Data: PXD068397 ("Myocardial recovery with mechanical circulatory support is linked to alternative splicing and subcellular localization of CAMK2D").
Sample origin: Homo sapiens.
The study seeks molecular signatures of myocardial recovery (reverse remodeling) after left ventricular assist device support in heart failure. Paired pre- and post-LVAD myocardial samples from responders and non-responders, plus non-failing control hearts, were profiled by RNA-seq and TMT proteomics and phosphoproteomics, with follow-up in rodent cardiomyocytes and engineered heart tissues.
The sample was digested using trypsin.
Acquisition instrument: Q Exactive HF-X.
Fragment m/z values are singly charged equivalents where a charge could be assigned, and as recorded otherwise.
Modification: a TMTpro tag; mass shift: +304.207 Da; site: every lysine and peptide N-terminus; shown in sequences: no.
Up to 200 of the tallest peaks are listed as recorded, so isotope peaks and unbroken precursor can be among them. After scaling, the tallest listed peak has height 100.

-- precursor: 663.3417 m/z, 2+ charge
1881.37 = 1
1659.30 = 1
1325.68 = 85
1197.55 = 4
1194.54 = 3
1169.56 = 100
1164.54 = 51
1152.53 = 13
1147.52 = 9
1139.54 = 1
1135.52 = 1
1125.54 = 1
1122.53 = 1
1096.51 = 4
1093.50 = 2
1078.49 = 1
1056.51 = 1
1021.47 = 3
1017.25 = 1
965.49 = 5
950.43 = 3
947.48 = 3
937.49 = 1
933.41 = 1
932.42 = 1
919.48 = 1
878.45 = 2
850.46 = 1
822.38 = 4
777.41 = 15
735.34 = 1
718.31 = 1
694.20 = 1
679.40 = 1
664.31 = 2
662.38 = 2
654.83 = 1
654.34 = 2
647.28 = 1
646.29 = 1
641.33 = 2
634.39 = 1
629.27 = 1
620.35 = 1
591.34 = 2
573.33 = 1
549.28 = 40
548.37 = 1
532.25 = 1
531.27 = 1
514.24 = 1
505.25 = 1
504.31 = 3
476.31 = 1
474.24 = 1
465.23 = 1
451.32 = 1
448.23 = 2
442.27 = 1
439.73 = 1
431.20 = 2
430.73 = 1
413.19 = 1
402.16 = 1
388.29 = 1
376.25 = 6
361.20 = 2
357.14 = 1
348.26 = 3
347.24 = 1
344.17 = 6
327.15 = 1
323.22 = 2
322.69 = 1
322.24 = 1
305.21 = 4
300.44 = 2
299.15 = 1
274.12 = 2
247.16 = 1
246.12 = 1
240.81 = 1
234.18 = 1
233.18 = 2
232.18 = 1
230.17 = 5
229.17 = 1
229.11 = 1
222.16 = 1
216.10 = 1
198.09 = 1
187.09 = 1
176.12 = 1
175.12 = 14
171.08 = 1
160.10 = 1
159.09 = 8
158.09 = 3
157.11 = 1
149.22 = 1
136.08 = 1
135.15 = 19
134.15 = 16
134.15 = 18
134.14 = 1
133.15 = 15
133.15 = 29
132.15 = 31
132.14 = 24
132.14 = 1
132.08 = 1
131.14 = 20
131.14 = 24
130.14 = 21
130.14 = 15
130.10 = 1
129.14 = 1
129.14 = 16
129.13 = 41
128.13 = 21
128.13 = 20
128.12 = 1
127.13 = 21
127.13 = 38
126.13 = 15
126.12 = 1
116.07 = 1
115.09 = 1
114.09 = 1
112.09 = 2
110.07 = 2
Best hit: AQSADTSWR
How sure: very strong
Next best: none
Matched intensity: 72%; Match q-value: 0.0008; Protein: Nestin (NES, P48681); Residues: 45-53; Neutral mass: 1324.669 Da; Order not fixed by the main ion series: A4-D5
Assigned peaks: 112.09 -> immonium R-17; 126.12 -> reporter ion; 126.13 -> reporter ion; 127.13 -> reporter ion; 127.13 -> reporter ion; 128.12 -> reporter ion; 128.13 -> reporter ion; 128.13 -> reporter ion; 129.13 -> reporter ion; 129.14 -> reporter ion; 129.14 -> reporter ion; 130.14 -> reporter ion; 130.14 -> reporter ion; 131.14 -> reporter ion; 131.14 -> reporter ion; 132.14 -> reporter ion; 132.14 -> reporter ion; 132.15 -> reporter ion; 133.15 -> reporter ion; 133.15 -> reporter ion; 134.14 -> reporter ion; 134.15 -> reporter ion; 134.15 -> reporter ion; 135.15 -> reporter ion; 157.11 -> y1-18; 158.09 -> y1-17; 159.09 -> immonium W; 160.10 -> immonium W 13C; 175.12 -> y1; 176.12 -> y1 13C; 305.21 -> intact tag; 344.17 -> y2-17; 348.26 -> a1; 361.20 -> y2; 376.25 -> b1; 402.16 -> int QSAD; 431.20 -> y3-17; 448.23 -> y3; 476.31 -> a2; 504.31 -> b2; 531.27 -> y4-18; 532.25 -> y4-17; 549.28 -> y4; 573.33 -> b3-18; 591.34 -> b3; 646.29 -> y5-18; 647.28 -> y5-17; 654.34 -> prec-18^2+; 718.31 -> y6-17; 735.34 -> y6; 777.41 -> b5; 822.38 -> y7; 850.46 -> a6; 878.45 -> b6; 932.42 -> y8-18; 933.41 -> y8-17; 937.49 -> a7; 947.48 -> b7-18; 950.43 -> y8; 965.49 -> b7; 1325.68 -> prec